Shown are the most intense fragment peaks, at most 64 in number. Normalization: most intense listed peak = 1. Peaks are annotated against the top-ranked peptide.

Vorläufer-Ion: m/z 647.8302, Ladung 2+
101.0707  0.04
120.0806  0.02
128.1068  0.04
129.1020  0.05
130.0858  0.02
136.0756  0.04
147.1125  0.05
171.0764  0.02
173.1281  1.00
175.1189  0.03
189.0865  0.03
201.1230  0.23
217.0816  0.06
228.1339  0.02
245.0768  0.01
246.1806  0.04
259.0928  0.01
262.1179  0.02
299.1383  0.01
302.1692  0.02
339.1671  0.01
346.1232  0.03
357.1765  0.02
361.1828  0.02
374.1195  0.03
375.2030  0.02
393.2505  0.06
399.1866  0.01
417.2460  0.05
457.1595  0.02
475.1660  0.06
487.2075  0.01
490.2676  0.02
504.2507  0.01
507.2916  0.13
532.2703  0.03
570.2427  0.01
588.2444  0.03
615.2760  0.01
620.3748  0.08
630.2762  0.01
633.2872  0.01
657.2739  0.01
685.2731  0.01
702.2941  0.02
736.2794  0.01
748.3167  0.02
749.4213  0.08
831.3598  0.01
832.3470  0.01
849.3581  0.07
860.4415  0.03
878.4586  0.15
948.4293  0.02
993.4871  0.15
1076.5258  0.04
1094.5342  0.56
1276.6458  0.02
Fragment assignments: y1 +K (147.1125); y2 +V (246.1806); y3 +F (393.2505); y4 +N (507.2916); y5 +I (620.3748); y6 +E (749.4213); y7 +E (878.4586); y8 +D (993.4871); y9 +T (1094.5342); b2 +TV (201.1230); b3 +T (302.1692); y1-H2O (129.1020); y1-NH3 (130.0858); y4-NH3 (490.2676); y7-H2O (860.4415); y9-H2O (1076.5258); b4-H2O (399.1866); b6-H2O (657.2739); a2 (173.1281); TD-CO internal (189.0865); TD internal (217.0816); IN internal (228.1339); DE internal (245.0768); EE internal (259.0928); NF internal (262.1179); EIN-H2O internal (339.1671); TDE internal (346.1232); EIN internal (357.1765); DEE internal (374.1195); INF internal (375.2030); TDEE internal (475.1660); Imm-F (120.0806)
Peptide call: TVTDEEINFVK
Probability correct: 99%
Lower-ranked matches: -
Molecular formula: C57H91N13O21
Precursor error: +0.5 ppm
Backbone bonds with an ion: 9 of 10
Residues whose order the peaks leave open: T1-V2

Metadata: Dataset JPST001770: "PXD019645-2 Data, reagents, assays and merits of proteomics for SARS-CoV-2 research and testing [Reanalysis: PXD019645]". The digest was prepared with trypsin. Acquired on Orbitrap Fusion Lumos.